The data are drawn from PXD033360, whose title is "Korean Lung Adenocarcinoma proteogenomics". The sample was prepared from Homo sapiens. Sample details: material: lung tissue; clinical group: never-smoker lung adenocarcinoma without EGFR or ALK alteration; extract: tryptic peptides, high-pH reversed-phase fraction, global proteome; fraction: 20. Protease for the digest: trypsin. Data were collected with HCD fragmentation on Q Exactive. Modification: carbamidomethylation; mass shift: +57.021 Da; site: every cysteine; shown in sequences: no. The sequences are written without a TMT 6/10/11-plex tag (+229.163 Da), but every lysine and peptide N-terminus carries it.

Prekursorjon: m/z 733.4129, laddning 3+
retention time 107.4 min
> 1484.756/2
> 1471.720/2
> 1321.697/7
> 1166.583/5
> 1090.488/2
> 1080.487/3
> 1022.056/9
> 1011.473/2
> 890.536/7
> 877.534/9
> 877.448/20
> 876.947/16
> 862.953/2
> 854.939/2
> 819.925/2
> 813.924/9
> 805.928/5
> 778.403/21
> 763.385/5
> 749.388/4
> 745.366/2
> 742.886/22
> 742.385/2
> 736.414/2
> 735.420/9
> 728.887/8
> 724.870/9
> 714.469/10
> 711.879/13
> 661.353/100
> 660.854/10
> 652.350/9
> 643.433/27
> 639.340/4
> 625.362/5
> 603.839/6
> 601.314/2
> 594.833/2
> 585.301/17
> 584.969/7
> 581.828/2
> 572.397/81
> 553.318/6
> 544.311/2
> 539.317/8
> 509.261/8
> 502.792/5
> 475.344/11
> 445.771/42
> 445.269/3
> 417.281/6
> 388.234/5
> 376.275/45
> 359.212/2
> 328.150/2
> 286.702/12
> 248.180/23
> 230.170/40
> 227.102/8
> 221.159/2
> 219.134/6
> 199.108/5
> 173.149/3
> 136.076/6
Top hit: SKTDGGTTDYAAPVK
Match confidence: 99%
Modifications: only the fixed ones | Chemical formula: C88[13C]12H163N20[15N]3O31 | Mass error: -1.4 ppm | Share of listed intensity explained: 65% | From protein: Immunoglobulin heavy variable 3-15 (IGHV3-15, A0A0B4J1V0) | Taxon: Homo sapiens | Precursor neutral mass: 2197.217 Da
Explained peaks: 136.076 -> imm(Y); 230.170 -> tag ion; 286.702 -> y3(2+); 376.275 -> y1; 445.771 -> b4(2+); 475.344 -> y2; 502.792 -> b6(2+); 544.311 -> b7-18(2+); 553.318 -> b7(2+); 572.397 -> y3; 594.833 -> b8-18(2+); 603.839 -> b8(2+); 643.433 -> y4; 652.350 -> b9-18(2+); 661.353 -> b9(2+); 714.469 -> y5; 742.886 -> b10(2+); 778.403 -> b11(2+); 813.924 -> b12(2+); 877.534 -> y6; 890.536 -> b4; 1321.697 -> b9; 1484.756 -> b10